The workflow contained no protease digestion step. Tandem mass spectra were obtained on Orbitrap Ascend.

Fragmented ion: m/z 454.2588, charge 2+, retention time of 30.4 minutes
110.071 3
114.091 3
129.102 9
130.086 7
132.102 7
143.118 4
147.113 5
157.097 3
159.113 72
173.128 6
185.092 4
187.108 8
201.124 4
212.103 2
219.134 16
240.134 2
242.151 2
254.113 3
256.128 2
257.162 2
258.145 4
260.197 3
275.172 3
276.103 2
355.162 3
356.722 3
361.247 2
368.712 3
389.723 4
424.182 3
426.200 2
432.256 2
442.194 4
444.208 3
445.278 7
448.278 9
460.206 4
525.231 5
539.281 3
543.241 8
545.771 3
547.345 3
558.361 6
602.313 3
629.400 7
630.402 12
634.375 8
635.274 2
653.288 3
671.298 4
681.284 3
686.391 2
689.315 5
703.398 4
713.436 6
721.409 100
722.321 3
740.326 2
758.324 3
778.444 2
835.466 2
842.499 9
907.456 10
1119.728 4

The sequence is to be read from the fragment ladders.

Since the precursor at m/z 454.2588 has charge 2+, its neutral mass is 906.503 Da.

y-ion ladder, read starting at the C-terminus, from H2O plus a proton (19.018):
y1 147.113: +128.095 = K
y2 260.197: +113.084 = L/I
y3 361.247: +101.050 = T
y4 448.278: +87.031 = S
y5 547.345: +99.067 = V
y6 634.375: +87.030 = S
y7 721.409: +87.034 = S
From the last y ion up to MH+: 186.10 = a gap consistent with S + V

That gives [186.10]SSVSTLK; these steps do not settle the rest. L = Leu or Ile.

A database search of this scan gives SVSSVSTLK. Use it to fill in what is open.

SV accounts for the 186.10 gap (calc. 186.100).
Whole peptide: calculated 906.502 Da, measured 906.503.

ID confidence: 99%
Ions assigned: y1 at 147.113 | y2 at 260.197 | y3 at 361.247 | y4 at 448.278 | y5 at 547.345 | y6 at 634.375 | y7 at 721.409 | b2 at 187.108 | y1-H2O at 129.102 | y1-NH3 at 130.086 | y7-H2O at 703.398 | b3-H2O at 256.128 | a2 at 159.113
Looks chimeric with: AGM[+15.9949]ALGIQK (2+), giving y2 at 275.172 | b3 at 276.103 | y4 at 445.278 | y5 at 558.361 | y6 at 629.400